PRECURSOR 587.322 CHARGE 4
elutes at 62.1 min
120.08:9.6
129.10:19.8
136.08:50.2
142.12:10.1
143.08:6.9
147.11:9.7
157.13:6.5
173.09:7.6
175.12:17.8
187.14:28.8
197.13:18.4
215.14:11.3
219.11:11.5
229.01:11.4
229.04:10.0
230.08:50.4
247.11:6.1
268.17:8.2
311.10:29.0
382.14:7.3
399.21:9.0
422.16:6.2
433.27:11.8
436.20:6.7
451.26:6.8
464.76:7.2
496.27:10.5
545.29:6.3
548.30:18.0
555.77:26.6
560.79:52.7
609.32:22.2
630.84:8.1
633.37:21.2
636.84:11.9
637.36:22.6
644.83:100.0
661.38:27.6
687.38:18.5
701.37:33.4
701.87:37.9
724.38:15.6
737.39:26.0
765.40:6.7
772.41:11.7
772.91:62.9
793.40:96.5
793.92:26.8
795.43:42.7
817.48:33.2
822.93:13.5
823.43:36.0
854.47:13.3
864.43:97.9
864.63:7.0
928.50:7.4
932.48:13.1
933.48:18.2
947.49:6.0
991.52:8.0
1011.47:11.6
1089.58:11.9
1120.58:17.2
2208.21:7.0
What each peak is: 644.83: b12^2+, 560.79: b10^2+, 701.87: b13^2+ M+1, 701.37: b13^2+, 817.48: y8, 661.38: y6, 793.92: b15^2+, 609.32: b11^2+, 129.10: y1-H2O, 548.30: y5, 1120.58: b10, 854.47: b8, 433.27: y4, 496.27: b9^2+, 147.11: y1, 991.52: b9, 928.50: y9-NH3, 464.76: y9-NH3^2+, 765.40: b14^2+
Interpretation: RLEAELAAHEPAIQGVLDTGKK
Match probability: 99%
Chemical formula: C102H172N30O33
Bond coverage: 12 of 21
Protein: Spectrin alpha chain, non-erythrocytic 1 (SPTAN1, Q13813)
Protein's organism: Homo sapiens

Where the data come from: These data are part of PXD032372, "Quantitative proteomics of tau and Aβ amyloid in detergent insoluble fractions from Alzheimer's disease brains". The sample was sourced from Homo sapiens. The sample: material: frontal cortex; clinical group: Alzheimer's disease. Digestion was done with trypsin. Fragmentation was carried out by HCD, with Orbitrap Eclipse as the instrument.